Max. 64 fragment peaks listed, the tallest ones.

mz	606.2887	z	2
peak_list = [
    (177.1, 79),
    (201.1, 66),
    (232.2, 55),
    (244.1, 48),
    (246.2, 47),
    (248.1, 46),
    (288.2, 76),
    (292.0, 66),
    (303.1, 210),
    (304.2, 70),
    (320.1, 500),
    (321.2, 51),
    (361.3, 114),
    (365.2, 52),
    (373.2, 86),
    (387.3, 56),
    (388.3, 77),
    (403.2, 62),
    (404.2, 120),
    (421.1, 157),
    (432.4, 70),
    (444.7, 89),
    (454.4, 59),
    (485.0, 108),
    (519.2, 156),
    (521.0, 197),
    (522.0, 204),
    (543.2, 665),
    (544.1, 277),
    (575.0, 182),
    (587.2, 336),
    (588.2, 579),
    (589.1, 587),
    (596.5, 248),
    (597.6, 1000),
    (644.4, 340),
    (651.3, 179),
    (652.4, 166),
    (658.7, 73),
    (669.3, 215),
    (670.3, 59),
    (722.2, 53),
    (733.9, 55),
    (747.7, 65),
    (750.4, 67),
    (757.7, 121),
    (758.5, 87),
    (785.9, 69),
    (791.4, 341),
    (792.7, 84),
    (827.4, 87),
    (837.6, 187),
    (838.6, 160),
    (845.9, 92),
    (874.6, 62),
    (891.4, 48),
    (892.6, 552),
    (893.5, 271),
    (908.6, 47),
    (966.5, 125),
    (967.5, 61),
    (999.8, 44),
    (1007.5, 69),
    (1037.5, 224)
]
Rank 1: [+57.0215]-FDTFTPAAER
Conf.: moderate, 80%
Runners-up: FD[+57.0215]TFTPAAER (very low, 5%)
Positional isomers that this scan does not fully resolve.
Measured neutral mass: 1210.563 Da
Fragment matches under the best match:
177.1,a1
303.1,b2-NH3
304.2,y2
320.1,b2
403.2,b3-H2O
404.2,b3-NH3
421.1,b3
543.2,y5
544.1,y5 13C
597.6,precursor-H2O++
644.4,y6
651.3,b5-H2O
669.3,b5
670.3,b5 13C
791.4,y7
874.6,y8-H2O
891.4,b8-NH3
892.6,y8
893.5,y8 13C
1007.5,y9
1037.5,b9

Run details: The origin of the sample is Populus tremula x Populus alba. Sample conditions: strain: INRA 717-1B4; material: leaf; extract: chitin bead affinity pull-down, SDS-PAGE gel slice in-gel tryptic digest. The protein sample was treated with trypsin for digestion. Measured on LTQ Orbitrap Velos. The fragment scans are low resolution (about ±0.5 m/z).